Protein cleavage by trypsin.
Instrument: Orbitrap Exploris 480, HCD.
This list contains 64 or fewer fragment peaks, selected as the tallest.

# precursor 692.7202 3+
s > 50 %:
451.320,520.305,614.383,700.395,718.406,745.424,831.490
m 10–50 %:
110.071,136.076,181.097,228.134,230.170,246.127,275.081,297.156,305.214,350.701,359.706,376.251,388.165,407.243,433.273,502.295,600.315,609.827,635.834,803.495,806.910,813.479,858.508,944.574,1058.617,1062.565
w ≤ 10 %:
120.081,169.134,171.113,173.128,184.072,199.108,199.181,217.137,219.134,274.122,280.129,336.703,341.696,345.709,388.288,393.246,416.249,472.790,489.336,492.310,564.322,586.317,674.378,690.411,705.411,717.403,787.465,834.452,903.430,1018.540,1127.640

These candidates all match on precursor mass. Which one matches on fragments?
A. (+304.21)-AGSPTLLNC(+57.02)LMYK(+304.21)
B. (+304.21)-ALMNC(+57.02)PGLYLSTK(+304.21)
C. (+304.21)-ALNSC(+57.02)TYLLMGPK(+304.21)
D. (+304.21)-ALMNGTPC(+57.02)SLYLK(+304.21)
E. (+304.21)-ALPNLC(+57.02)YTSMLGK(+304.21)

It is A, (+304.21)-AGSPTLLNC(+57.02)LMYK(+304.21). b and y ions that find a matching peak: 12 for A, 3 for B, 4 for C, 3 for D and 3 for E.

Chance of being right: 0.99
Ion assignments: 718.406 [b5], 614.383 [y2], 831.490 [b6], 700.395 [b5-H2O], 451.320 [y1], 520.305 [b3], 745.424 [y3], 944.574 [b7], 376.251 [b1], 275.081 [internal-NC(+57.02)], 803.495 [a6], 305.214 [tag ion], 388.165 [internal-LNC(+57.02)], 246.127 [internal-C(+57.02)L-CO], 813.479 [b6-H2O], 858.508 [y4], 502.295 [b3-H2O], 433.273 [b2], 136.076 [imm(Y)], 181.097 [internal-PT-H2O], 228.134 [internal-LN], 1058.617 [b8], 492.310 [a3], 690.411 [a5], 274.122 [internal-C(+57.02)L], 1018.540 [y5], 171.113 [internal-PT-CO], 199.108 [internal-PT]